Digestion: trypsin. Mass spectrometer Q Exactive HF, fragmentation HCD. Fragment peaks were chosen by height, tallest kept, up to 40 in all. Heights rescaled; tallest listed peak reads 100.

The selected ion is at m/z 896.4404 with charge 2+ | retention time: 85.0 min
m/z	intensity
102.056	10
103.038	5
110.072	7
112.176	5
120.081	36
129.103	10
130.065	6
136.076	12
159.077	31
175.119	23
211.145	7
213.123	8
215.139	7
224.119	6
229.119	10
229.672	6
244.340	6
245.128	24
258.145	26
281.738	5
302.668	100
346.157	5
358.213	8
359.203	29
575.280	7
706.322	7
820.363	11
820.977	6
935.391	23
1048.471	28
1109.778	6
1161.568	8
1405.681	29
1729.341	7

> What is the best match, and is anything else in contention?
SAVEPFILDNMSEPSR
Certainty: highly likely

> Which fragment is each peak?
102.056	imm(E)
120.081	imm(F)
159.077	b2
175.119	y1
229.119	int. VE
245.128	y2-NH3
258.145	b3
358.213	int. PFI
359.203	y3
575.280	y5
706.322	y6
820.363	y7
935.391	y8
1048.471	y9
1161.568	y10
1405.681	y12